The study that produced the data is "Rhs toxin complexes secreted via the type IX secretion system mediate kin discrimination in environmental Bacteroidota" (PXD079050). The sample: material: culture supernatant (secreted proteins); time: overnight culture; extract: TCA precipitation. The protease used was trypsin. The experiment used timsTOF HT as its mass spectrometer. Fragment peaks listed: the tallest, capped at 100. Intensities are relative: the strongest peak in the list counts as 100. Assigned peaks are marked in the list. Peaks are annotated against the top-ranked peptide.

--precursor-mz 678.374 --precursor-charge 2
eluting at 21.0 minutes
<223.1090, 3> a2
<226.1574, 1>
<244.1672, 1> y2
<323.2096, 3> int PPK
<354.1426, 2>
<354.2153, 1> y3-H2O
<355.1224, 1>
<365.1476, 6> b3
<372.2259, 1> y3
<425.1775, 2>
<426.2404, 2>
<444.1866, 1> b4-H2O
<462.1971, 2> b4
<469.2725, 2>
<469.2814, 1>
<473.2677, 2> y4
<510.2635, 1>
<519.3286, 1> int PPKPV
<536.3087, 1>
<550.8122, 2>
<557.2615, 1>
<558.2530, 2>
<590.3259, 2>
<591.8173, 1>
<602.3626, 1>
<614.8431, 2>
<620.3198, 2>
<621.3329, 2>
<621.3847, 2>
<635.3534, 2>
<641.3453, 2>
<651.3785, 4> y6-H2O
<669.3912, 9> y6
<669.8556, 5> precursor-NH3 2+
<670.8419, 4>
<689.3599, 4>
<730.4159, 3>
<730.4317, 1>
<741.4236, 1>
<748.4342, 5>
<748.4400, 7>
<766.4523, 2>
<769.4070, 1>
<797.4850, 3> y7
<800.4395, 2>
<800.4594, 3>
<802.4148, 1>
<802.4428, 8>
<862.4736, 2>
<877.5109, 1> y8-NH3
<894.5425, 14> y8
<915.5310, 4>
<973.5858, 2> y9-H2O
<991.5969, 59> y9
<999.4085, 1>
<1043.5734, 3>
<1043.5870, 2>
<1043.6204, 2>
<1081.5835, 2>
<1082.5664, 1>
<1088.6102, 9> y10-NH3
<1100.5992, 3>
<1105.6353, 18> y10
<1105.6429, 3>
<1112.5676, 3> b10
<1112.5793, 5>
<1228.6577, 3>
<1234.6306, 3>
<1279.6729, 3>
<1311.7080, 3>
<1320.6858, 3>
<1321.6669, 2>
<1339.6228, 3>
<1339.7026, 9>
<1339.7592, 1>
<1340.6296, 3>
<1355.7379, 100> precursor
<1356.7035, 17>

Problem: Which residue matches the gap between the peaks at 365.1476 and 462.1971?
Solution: Gap of 97.0495 observed, consistent with residue mass 97.0528 for proline (P).

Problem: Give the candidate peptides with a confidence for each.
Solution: SYNPPKPVTQPK (confidence 0.99)

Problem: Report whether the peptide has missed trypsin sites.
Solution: Zero missed sites.